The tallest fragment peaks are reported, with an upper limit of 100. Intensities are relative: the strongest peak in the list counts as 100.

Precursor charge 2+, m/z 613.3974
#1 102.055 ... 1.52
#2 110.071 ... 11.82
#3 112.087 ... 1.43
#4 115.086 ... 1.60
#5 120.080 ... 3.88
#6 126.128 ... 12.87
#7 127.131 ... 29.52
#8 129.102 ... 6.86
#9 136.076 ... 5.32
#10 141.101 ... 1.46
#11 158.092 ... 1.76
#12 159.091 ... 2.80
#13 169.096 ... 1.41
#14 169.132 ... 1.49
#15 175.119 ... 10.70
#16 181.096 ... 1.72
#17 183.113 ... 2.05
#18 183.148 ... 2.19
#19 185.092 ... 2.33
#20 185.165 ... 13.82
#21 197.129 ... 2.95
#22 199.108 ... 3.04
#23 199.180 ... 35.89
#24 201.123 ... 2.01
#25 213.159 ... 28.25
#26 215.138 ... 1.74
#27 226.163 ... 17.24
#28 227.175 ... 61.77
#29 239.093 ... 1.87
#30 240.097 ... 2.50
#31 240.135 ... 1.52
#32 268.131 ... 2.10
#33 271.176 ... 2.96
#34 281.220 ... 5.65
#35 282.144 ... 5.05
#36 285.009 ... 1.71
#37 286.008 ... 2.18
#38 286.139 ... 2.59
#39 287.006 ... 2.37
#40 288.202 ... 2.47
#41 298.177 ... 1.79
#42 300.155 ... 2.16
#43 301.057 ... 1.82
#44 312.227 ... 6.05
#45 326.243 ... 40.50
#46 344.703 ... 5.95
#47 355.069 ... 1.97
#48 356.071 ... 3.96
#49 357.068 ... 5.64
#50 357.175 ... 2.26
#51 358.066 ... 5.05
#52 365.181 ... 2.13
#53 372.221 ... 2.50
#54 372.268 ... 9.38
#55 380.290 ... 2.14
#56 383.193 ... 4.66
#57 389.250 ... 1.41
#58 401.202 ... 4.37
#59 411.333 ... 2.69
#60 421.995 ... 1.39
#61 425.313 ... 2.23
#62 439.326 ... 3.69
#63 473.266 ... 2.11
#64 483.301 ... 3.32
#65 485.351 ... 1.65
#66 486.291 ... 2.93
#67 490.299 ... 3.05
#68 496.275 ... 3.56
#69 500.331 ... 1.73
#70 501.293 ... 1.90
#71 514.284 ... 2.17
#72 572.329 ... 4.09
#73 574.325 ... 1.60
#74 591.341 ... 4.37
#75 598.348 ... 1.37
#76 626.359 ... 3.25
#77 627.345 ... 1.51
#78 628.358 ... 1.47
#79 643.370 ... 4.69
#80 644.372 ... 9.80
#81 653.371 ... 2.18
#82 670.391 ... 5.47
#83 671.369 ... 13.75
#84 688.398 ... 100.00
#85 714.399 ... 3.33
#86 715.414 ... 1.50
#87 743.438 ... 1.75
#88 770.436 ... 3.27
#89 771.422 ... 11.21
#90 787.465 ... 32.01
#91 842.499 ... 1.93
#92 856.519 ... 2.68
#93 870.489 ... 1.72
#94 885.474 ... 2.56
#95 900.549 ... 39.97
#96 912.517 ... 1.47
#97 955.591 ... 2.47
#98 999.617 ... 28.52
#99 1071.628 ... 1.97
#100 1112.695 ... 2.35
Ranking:
1. LLVLVPTTTLR, 99%
Elemental formula: C57H104N14O15 | Theoretical neutral mass: 1224.7806 Da | Protein's organism: Actinosynnema pretiosum | Order not shown by the fragments: none
Annotated peaks: immonium R-NH3 (112.087) | y1-NH3 (158.092) | internal VP-CO (169.132) | y1 (175.119) | internal PT-H2O (181.096) | internal LV-CO (185.165) | internal VP (197.129) | internal PT (199.108) | a2 (199.180) | internal LV (213.159) | internal TL (215.138) | b2 (227.175) | y2-NH3 (271.176) | internal PTT-H2O (282.144) | y2 (288.202) | internal VPT (298.177) | internal PTT (300.155) | internal VLV (312.227) | b3 (326.243) | y6++ (344.703) | y3-NH3 (372.221) | y3 (389.250) | internal PTTT (401.202) | a4 (411.333) | internal LVLV (425.313) | b4 (439.326) | y4-NH3 (473.266) | y4 (490.299) | internal PTTTL (514.284) | y5 (591.341) | y6-H2O (670.391) | y6-NH3 (671.369) | y6 (688.398) | y7-NH3 (770.436) | y7 (787.465) | y8 (900.549) | y9 (999.617) | y10 (1112.695)

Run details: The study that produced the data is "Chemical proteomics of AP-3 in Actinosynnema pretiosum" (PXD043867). The sample is from Actinosynnema pretiosum. Proteolytic enzyme: trypsin. Instrument and fragmentation method: Orbitrap Fusion Lumos, HCD.